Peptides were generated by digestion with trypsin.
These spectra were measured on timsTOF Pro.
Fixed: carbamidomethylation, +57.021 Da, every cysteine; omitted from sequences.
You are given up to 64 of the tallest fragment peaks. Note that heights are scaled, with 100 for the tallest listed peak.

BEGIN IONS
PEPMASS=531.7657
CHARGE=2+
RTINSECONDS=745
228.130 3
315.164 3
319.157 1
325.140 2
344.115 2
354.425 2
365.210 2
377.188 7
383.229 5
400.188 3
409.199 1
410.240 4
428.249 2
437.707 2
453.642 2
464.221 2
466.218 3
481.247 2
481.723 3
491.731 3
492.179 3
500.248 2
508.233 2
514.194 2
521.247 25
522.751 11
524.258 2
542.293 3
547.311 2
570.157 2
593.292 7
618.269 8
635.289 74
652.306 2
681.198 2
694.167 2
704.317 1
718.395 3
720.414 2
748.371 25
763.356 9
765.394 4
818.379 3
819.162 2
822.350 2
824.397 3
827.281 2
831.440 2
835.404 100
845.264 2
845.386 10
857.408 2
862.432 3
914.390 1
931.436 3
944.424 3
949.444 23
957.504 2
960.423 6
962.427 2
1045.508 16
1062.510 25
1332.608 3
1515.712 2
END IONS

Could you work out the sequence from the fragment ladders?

The precursor ion (m/z 531.7657, charge 2+) has a neutral mass of 1061.517 Da.

For the y series, read from the C-terminus and start from water plus a proton (19.018):
y? 464.221: +445.203 = unidentified residues
y? 521.247: +57.026 = G
y? 635.289: +114.042 = N
y? 748.371: +113.082 = L/I
y? 835.404: +87.033 = S
y? 949.444: +114.040 = N
Delta (MH+ - last y): 113.08 = L/I

b series, reading in from the N-terminus, initial value a proton (1.007):
b2 228.130: +227.123 = a gap that may be A + R, or L/I + N, or Q + V (this step gives no order)
b3 315.164: +87.034 = S
b4 428.249: +113.085 = L/I
b5 542.293: +114.044 = N

What the steps support is LNSLNG[445.203]; they leave the rest open. L is written for L/I.

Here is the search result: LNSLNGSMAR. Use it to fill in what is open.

445.203 = SMAR (calculated 445.211)
Peptide mass: 1061.529 Da (calculated).

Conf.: firm
Explained peaks:
- 835.404: y8+
- 635.289: y6+
- 748.371: y7+
- 521.247: y5+
- 949.444: y9+
- 618.269: y6-NH3+
- 410.240: b4-H2O+
- 315.164: b3+
- 228.130: b2+
- 542.293: b5+
- 818.379: y8-NH3+
- 931.436: y9-H2O+
- 466.218: y9-H2O++
- 464.221: y4+
- 428.249: b4+
- 409.199: y8-H2O++